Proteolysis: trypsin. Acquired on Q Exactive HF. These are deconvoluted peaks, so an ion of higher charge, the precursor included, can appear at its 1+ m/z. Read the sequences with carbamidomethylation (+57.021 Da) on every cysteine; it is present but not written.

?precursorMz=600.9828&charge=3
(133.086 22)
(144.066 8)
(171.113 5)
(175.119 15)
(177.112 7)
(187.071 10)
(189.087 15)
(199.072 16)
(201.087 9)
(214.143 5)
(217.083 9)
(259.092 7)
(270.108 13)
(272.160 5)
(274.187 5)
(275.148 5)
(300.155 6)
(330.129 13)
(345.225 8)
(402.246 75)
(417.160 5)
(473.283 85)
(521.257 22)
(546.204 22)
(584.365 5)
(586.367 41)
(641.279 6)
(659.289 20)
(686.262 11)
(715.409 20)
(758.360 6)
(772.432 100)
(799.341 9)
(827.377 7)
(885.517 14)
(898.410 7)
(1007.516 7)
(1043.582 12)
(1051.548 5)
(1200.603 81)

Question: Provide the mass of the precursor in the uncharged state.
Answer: The m/z less the proton mass (1.00728), all multiplied by 3, is 1799.927 Da.

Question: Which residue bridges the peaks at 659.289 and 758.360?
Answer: The separation is 99.071, consistent with valine (V) at residue mass 99.068.

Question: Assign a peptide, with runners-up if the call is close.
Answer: DTAEEIVSALGELAGAVR
Reliability: 0.99

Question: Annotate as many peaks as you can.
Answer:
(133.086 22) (unknown)
(144.066 8) (unknown)
(171.113 5) (LG internal)
(175.119 15) (y1+)
(177.112 7) (unknown)
(187.071 10) (GE internal)
(189.087 15) (a2+)
(199.072 16) (b2-H2O+)
(201.087 9) (AE internal)
(214.143 5) (unknown)
(217.083 9) (b2+)
(259.092 7) (EE internal)
(270.108 13) (b3-H2O+)
(272.160 5) (SAL internal)
(274.187 5) (y2+)
(275.148 5) (unknown)
(300.155 6) (LGE internal)
(330.129 13) (AEE internal)
(345.225 8) (y3+)
(402.246 75) (y4+)
(417.160 5) (b4+)
(473.283 85) (y5+)
(521.257 22) (unknown)
(546.204 22) (b5+)
(584.365 5) (unknown)
(586.367 41) (y6+)
(641.279 6) (b6-H2O+)
(659.289 20) (b6+)
(686.262 11) (unknown)
(715.409 20) (y7+)
(758.360 6) (b7+)
(772.432 100) (y8+)
(799.341 9) (unknown)
(827.377 7) (b8-H2O+)
(885.517 14) (y9+)
(898.410 7) (b9-H2O+)
(1007.516 7) (unknown)
(1043.582 12) (y11+)
(1051.548 5) (unknown)
(1200.603 81) (unknown)

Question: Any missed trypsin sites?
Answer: There are none.

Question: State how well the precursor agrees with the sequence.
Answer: Calculation gives m/z 600.9828, hence an error of 0.0 ppm.

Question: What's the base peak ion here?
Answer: For m/z 772.432, the assignment is y8+: the last 8 residues (GELAGAVR), charge 1+.

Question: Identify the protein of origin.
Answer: Actin cytoskeleton-regulatory complex protein SLA1 (VDGE_08851, A0A444S4X5), residues 341 to 358; it is shared, with other genes numbering 1.